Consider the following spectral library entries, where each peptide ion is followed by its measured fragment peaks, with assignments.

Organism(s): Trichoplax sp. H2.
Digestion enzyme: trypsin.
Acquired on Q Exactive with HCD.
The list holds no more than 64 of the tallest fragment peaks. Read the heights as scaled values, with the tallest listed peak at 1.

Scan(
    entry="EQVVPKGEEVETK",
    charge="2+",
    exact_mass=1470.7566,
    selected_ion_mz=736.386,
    peaks={102.055: (0.04, "a1"), 112.948: 0.04, 119.256: 0.03, 129.066: 0.06, 129.103: (0.18, "y1-H2O"), 130.087: (0.11, "y1-NH3"), 133.043: 0.16, 147.077: 0.05, 147.113: (0.14, "y1"), 159.076: 0.03, 171.077: 0.04, 176.102: 0.03, 189.088: 0.03, 226.155: (0.13, "int. PK"), 233.074: 0.02, 240.098: (0.31, "b2-H2O"), 241.081: (0.04, "b2-NH3"), 242.113: 0.06, 248.160: (0.27, "y2"), 258.108: (0.56, "b2"), 311.172: 0.21, 319.106: 0.10, 333.096: 0.03, 339.166: (0.65, "b3-H2O"), 357.176: (0.61, "b3"), 359.196: (0.03, "y3-H2O"), 370.840: 0.03, 390.235: 0.04, 410.241: 0.03, 438.236: (0.05, "b4-H2O"), 456.246: (0.06, "b4"), 508.766: (0.24, "y9++"), 558.301: (0.05, "y10++"), 640.330: (0.06, "int. PKGEEV"), 651.303: 0.03, 672.409: 0.04, 696.014: 0.03, 727.375: (0.31, "precursor-H2O++"), 738.340: 0.13, 769.369: 0.15, 791.377: (0.13, "y7"), 825.116: 0.03, 837.399: 0.05, 870.427: 0.06, 924.435: 0.15, 952.406: 0.12, 998.510: (0.05, "y9-H2O"), 1016.526: (1.00, "y9"), 1023.436: 0.13, 1115.609: 0.22, 1154.477: 0.09, 1212.567: 0.04, 1214.652: (0.13, "y11")}
)
Certainty: very high, 99%

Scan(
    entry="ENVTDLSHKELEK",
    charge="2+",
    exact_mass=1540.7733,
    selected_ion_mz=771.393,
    peaks={115.659: 0.08, 129.103: (0.19, "y1-H2O"), 130.087: (0.15, "y1-NH3"), 147.113: (0.41, "y1"), 181.978: 0.08, 182.237: 0.09, 226.082: (0.58, "b2-H2O"), 244.092: (1.00, "b2"), 258.145: (0.12, "y2-H2O"), 297.155: 0.20, 315.165: (0.41, "a3"), 325.151: (0.14, "b3-H2O"), 336.109: 0.09, 343.163: (0.10, "b3"), 389.241: (0.13, "y3"), 450.233: 0.12, 518.282: (0.17, "y4"), 554.255: 0.09, 571.288: 0.13, 585.363: 0.10, 600.320: (0.15, "y10++"), 634.204: 0.09, 707.356: 0.17, 712.361: 0.15, 753.371: 0.12, 762.389: (0.79, "precursor-H2O++"), 781.122: 0.10, 870.474: (0.19, "y7"), 983.549: (0.12, "y8"), 1098.573: (0.14, "y9"), 1199.614: (0.54, "y10")}
)
Certainty: very high, 99%

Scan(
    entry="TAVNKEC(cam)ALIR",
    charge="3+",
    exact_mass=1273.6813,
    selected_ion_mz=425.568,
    peaks={70.066: 0.11, 72.081: (0.40, "immonium V"), 74.061: (0.36, "a1"), 84.045: (0.29, "immonium E-H2O"), 84.081: (0.20, "immonium K-NH3"), 86.097: (0.55, "immonium L/I"), 87.056: (0.02, "immonium N"), 96.756: 0.10, 101.071: 0.16, 102.055: (0.23, "immonium E"), 110.071: 0.12, 115.087: 1.00, 120.081: 0.07, 127.087: 0.03, 129.066: 0.02, 129.102: 0.28, 130.086: 0.10, 134.044: 0.02, 136.076: 0.45, 143.070: 0.02, 143.081: 0.56, 143.118: 0.07, 145.097: (0.52, "a2"), 147.113: 0.21, 155.081: (0.04, "b2-H2O"), 157.132: 0.02, 158.092: (0.03, "y1-NH3"), 169.097: 0.02, 171.112: 0.04, 173.092: (0.31, "b2"), 175.119: (0.43, "y1"), 201.087: 0.10, 209.092: 0.04, 213.086: 0.03, 214.118: 0.02, 226.082: 0.04, 226.118: 0.07, 226.136: 0.02, 235.118: 0.01, 241.082: 0.04, 243.144: 0.02, 249.159: 0.10, 259.092: 0.03, 260.196: 0.07, 271.175: (0.05, "y2-NH3"), 272.124: 0.02, 288.203: (0.21, "y2"), 326.182: 0.06, 363.128: 0.02, 391.125: 0.01, 404.145: 0.03, 407.264: 0.03, 445.250: (0.03, "y7++"), 450.240: 0.02, 451.265: 0.24, 472.321: (0.04, "y4"), 478.302: 0.04, 502.269: (0.02, "y8++"), 514.300: (0.07, "b5"), 575.301: 0.04, 580.308: 0.23, 632.352: (0.04, "y5"), 691.340: 0.03, 709.349: 0.12}
)
Certainty: very high, 99%

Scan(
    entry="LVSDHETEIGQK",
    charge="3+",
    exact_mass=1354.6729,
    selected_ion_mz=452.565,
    peaks={70.066: 0.06, 72.081: (0.34, "immonium V"), 74.061: (0.03, "y1++"), 75.056: 0.01, 84.045: (0.07, "immonium E-H2O"), 84.081: (0.21, "immonium K-NH3"), 86.097: (1.00, "immonium L/I"), 96.757: 0.02, 101.071: (0.05, "immonium Q"), 102.055: (0.03, "immonium E"), 104.053: 0.01, 110.071: (0.18, "immonium H"), 120.081: 0.01, 129.102: (0.31, "y1-H2O"), 130.086: (0.12, "y1-NH3"), 136.076: 0.03, 147.113: (0.17, "y1"), 157.060: 0.02, 159.113: 0.01, 166.086: 0.01, 175.119: 0.03, 185.165: (0.33, "a2"), 199.180: 0.03, 213.159: (0.05, "b2"), 230.149: 0.02, 240.134: 0.02, 244.165: 0.03, 253.094: (0.01, "int. DH"), 258.145: (0.02, "y2-NH3"), 260.195: 0.01, 267.109: (0.01, "int. HE"), 322.114: (0.03, "int. SDH-H2O"), 332.191: (0.06, "y3"), 339.148: 0.01, 340.124: (0.04, "int. SDH"), 420.767: 0.05, 445.275: (0.04, "y4"), 462.231: (0.01, "y8-H2O++"), 469.167: (0.03, "int. SDHE"), 471.236: (0.07, "y8++"), 528.749: (0.01, "y9++"), 563.256: (0.03, "y10-H2O++"), 572.267: (0.04, "y10++"), 621.795: (0.01, "y11++"), 675.365: (0.02, "y6"), 676.392: 0.02}
)
Certainty: very high, 99%

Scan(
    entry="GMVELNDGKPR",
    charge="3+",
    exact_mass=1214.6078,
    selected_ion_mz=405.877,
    peaks={58.944: 0.02, 61.011: 0.03, 70.066: (0.18, "immonium P"), 72.081: (0.94, "immonium V"), 74.060: 0.04, 84.045: (0.12, "immonium E-H2O"), 84.081: (0.19, "immonium K-NH3"), 86.091: 0.02, 86.097: (1.00, "immonium L/I"), 86.102: 0.03, 87.056: (0.03, "immonium N"), 88.040: (0.02, "immonium D"), 96.755: 0.06, 96.760: 0.02, 102.010: 0.02, 102.055: (0.07, "immonium E"), 104.053: (0.09, "immonium M"), 110.072: 0.11, 112.087: (0.02, "immonium R-NH3"), 113.071: 0.99, 120.081: 0.09, 125.107: 0.02, 129.102: 0.17, 130.086: 0.03, 133.042: 0.02, 136.075: 0.09, 142.123: 0.03, 147.112: 0.06, 161.074: (0.35, "a2"), 169.133: 0.03, 173.128: 0.03, 175.119: (0.12, "y1"), 183.113: 0.02, 185.070: 0.03, 185.165: 0.16, 186.123: (0.02, "int. GK"), 187.144: 0.14, 189.069: (0.12, "b2"), 193.614: 0.02, 197.128: 0.09, 201.123: (0.18, "int. VE-CO"), 213.159: 0.03, 215.138: 0.13, 228.112: 0.03, 229.118: (0.20, "int. VE"), 255.144: (0.03, "y2-NH3"), 272.171: (0.22, "y2"), 319.707: 0.02, 322.153: 0.02, 343.682: (0.08, "y6++"), 382.702: 0.02, 393.223: 0.03, 397.189: 0.02, 400.223: (0.03, "y7++"), 455.740: (0.04, "y8-H2O++"), 457.287: (0.12, "y4"), 464.744: (0.04, "y8++"), 514.288: 0.02, 514.773: 0.02, 533.280: 0.07, 572.315: (0.03, "y5"), 597.280: 0.03, 599.322: 0.03, 686.356: (0.02, "y6")}
)
Certainty: very high, 99%

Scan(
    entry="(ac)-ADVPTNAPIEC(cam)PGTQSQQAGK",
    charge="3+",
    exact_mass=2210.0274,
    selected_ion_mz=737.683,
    peaks={171.112: 0.04, 173.128: 0.04, 175.118: 0.10, 183.113: 0.04, 183.149: 0.11, 185.164: 0.08, 186.123: (0.04, "y2-H2O"), 187.107: (0.19, "y2-NH3"), 187.144: 0.12, 199.107: 0.04, 201.123: 0.05, 204.134: (0.11, "y2"), 211.143: 0.07, 215.138: 0.10, 216.098: 0.04, 228.134: 0.12, 229.082: (0.22, "b2"), 233.165: 0.18, 244.092: 0.05, 258.145: (0.04, "y3-NH3"), 266.150: (0.09, "y5++"), 275.171: (0.13, "y3"), 284.160: 0.35, 295.139: (0.09, "int. PTN-H2O"), 300.155: (0.24, "a3"), 302.171: 0.05, 311.170: 0.04, 313.150: (0.22, "int. PTN"), 328.150: (0.20, "b3"), 356.193: 0.04, 360.140: 0.04, 366.177: 0.04, 384.188: (0.42, "int. PTNA"), 438.239: 0.11, 487.250: 0.04, 492.245: (0.09, "y10-H2O++"), 500.217: (0.04, "int. PIEC(cam)"), 501.256: (0.17, "y10++"), 512.271: 0.04, 581.267: (0.04, "y11++"), 581.770: (0.05, "y11++ 13C"), 600.331: 0.08, 608.303: 0.09, 618.317: (0.13, "y6"), 665.336: 0.10, 665.809: 0.08, 711.328: (0.09, "b7"), 722.352: 0.04, 723.366: 0.10, 750.854: (0.04, "y14++"), 875.473: 1.00, 883.393: 0.11, 942.470: 0.20, 942.949: 0.10, 946.509: 0.26, 983.494: (0.08, "y10-H2O"), 1001.502: (0.44, "y10"), 1060.550: 0.40, 1087.515: 0.04, 1161.525: (0.09, "y11"), 1173.641: 0.08, 1214.604: 0.08, 1290.577: (0.08, "y12"), 1500.711: (0.19, "y14")}
)
Certainty: very high, 99%